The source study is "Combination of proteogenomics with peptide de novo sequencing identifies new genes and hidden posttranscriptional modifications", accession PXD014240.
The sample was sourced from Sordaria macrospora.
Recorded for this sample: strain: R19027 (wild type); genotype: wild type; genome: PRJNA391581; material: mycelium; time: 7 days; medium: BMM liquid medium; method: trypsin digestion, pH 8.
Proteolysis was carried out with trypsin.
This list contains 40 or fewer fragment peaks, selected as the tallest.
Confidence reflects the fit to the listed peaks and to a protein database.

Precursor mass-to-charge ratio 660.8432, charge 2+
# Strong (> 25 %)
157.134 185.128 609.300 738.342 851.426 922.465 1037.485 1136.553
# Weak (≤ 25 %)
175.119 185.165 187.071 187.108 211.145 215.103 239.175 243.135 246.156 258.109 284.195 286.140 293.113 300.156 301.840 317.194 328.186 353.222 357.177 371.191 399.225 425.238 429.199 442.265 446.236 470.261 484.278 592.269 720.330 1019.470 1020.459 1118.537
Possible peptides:
  ALVDALEYEAAR 99%
Modifications: none
Chemical formula: C58H93N15O20
Explained intensity: 92%
Taxon: Sordaria macrospora
Precursor neutral mass: 1319.672 Da
Marked peaks: 175.119 = y1; 246.156 = y2; 317.194 = y3; 446.236 = y4; 609.300 = y5; 738.342 = y6; 851.426 = y7; 922.465 = y8; 1037.485 = y9; 1136.553 = y10; 185.128 = b2; 284.195 = b3; 399.225 = b4; 470.261 = b5; 592.269 = y5-17; 720.330 = y6-18; 1019.470 = y9-18; 1020.459 = y9-17; 157.134 = a2; 442.265 = a5; 187.071 = internal DA; 187.108 = internal VD-28; 215.103 = internal VD; 243.135 = internal LE; 286.140 = internal VDA; 293.113 = internal EY; 300.156 = internal DAL; 328.186 = internal LVD; 429.199 = internal DALE